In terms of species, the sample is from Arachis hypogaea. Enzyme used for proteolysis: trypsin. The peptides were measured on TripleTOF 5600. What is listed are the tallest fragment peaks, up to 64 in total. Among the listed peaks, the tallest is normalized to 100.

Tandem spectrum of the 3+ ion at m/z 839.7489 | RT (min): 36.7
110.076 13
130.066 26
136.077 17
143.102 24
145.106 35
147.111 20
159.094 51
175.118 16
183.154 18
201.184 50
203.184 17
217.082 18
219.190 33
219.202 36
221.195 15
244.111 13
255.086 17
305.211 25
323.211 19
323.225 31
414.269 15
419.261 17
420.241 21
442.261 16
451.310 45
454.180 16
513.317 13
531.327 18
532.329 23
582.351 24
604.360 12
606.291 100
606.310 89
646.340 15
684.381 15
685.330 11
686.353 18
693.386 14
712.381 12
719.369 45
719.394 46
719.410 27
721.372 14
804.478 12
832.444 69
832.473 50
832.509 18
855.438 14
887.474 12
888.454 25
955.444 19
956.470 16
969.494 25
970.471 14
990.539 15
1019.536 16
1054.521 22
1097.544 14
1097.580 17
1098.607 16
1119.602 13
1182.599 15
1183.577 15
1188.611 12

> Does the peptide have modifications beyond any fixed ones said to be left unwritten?
Yes. What should be reported: an iTRAQ 8-plex tag on the N-terminus and an iTRAQ 8-plex tag on K16.

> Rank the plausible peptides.
[iTRAQ8plex]-DADIIWTSEQVDEEMK[iTRAQ8plex]
Assignment confidence: firm, 99%

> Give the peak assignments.
y(1) (451.310) | y(2) (582.351) | y(6) (1054.521) | y(7) (1182.599) | y(13) 2+ (956.470) | b(1) (420.241) | b(3) (606.310) | b(4) (719.394) | b(5) (832.473) | b(7) (1119.602) | y(3)-H2O (693.386) | b(8)-H2O (1188.611) | a(5) (804.478) | immonium W (159.094) | intact tag (305.211)

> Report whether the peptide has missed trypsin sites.
No, none.